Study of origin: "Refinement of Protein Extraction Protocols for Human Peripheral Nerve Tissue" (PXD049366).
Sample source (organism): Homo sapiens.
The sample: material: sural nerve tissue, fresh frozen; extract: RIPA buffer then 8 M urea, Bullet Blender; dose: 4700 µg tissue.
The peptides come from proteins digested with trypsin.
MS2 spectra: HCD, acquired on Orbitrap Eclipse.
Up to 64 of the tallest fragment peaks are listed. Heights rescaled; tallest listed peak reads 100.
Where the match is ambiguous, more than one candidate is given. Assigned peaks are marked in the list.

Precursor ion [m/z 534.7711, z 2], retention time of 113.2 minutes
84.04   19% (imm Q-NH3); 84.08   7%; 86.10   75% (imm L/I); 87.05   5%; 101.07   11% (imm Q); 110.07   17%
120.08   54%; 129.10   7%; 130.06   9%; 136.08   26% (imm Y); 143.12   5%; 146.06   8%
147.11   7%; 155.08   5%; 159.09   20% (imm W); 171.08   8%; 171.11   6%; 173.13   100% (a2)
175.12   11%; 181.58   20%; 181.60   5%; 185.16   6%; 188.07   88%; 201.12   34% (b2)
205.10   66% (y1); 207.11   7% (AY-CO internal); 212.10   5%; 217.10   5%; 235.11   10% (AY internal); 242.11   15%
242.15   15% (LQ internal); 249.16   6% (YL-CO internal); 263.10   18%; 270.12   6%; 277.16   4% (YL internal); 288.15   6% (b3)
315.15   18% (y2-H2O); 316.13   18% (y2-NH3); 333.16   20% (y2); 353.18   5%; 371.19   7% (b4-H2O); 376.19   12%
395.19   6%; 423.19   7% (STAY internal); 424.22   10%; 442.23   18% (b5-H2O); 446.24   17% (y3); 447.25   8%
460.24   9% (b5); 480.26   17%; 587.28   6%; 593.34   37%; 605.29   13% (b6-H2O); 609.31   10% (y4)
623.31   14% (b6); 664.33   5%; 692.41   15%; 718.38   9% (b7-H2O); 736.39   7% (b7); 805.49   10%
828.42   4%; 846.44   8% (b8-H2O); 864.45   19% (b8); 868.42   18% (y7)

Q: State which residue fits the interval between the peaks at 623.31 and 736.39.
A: Observed difference: 113.08. Matching residue: leucine or isoleucine (L/I). Residue mass: 113.08.

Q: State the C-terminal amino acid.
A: W, that is, tryptophan.

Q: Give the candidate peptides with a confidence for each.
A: SISTAYLQW, secure

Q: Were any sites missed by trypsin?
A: None were missed.

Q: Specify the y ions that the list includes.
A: y1, y2, y3, y4 and y7.

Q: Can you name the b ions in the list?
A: b2, b3, b5, b6, b7 and b8.